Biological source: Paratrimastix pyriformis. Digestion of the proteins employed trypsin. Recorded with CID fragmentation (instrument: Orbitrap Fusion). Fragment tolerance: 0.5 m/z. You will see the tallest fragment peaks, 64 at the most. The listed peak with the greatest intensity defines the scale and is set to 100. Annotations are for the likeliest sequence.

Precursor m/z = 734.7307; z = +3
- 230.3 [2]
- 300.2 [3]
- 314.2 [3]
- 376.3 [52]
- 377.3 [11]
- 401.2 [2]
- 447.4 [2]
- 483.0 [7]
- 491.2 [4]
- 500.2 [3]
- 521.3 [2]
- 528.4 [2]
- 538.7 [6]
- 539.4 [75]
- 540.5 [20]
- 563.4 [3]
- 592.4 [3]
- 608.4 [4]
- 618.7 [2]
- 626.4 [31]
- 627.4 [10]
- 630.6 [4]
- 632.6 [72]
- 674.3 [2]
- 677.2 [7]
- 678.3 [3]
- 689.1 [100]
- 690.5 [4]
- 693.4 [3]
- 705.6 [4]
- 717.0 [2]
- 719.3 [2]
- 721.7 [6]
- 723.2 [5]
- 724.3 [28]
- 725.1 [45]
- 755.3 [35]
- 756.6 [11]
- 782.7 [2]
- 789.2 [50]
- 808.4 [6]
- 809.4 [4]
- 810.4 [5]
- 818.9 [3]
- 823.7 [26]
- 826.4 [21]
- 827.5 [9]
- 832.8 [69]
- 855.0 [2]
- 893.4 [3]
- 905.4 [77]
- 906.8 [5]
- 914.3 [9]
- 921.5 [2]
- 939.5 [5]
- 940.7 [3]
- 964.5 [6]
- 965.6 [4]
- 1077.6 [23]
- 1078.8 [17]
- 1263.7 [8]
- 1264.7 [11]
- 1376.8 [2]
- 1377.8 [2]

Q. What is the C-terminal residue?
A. Lysine, written K.

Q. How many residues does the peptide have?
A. A total of 14 residues.

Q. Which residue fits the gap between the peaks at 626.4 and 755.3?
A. It works out to 128.9, which fits glutamate (E) (residue mass 129.0).

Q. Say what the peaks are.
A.
376.3,y1 +K[TMT6plex]
539.4,y2 +Y
626.4,y3 +S
755.3,y4 +E
826.4,y5 +A
939.5,y6 +L
563.4,y7++ +W
893.4,b5
964.5,b6 +A
1077.6,b7 +L
1263.7,b8 +W
632.6,b8++
1376.8,b9 +L
689.1,b9++
724.3,b10++ +A
789.2,b11++ +E
832.8,b12++ +S
914.3,b13++ +Y
521.3,y2-H2O
608.4,y3-H2O
823.7,b12-H2O++
377.3,y1 isotope
540.5,y2 isotope
627.4,y3 isotope
827.5,y5 isotope
940.7,y6 isotope
965.6,b6 isotope
1078.8,b7 isotope

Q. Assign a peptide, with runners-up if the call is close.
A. [TMT6plex]-EYELEALWLAESYK[TMT6plex] (confident)

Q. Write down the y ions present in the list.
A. y1, y2, y3, y4, y5, y6 and y7.

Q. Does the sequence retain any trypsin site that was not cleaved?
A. There are none.